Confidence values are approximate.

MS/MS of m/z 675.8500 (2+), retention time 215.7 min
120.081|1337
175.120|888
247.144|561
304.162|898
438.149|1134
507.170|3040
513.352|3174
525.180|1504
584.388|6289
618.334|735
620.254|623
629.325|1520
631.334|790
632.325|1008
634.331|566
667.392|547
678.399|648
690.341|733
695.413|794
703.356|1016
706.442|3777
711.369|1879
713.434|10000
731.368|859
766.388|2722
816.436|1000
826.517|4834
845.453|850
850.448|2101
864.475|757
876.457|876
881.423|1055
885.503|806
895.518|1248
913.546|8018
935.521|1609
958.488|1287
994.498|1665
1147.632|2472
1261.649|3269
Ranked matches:
* C[Pyro-carbamidomethyl]FFSLEAPIKR, 70%
Measured neutral mass: 1349.685 Da
Fragment matches: y1 = 175.120; y4 = 513.352; y5 = 584.388; y6 = 713.434; y7 = 826.517; y8 = 913.546; b3 = 438.149; b4 = 525.180; b4-H2O = 507.170; b5-H2O = 620.254; imm F = 120.081

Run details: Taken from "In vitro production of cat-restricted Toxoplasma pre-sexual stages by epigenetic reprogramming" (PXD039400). Species in the dataset: Homo sapiens and Toxoplasma gondii RH. Conditions of this sample: strain: RH AP2XII-1 mAID / AP2XI-2 mAID; material: infected human foreskin fibroblast cells; genotype: AP2XII-1 and AP2XI-2 conditional double knockdown (auxin-inducible degron); treatment: indole-3-acetic acid (AP2 depletion); time: 48 h; medium: DMEM with 10% fetal bovine serum. Digestion: trypsin. Mass spectrometer used: Q Exactive HF.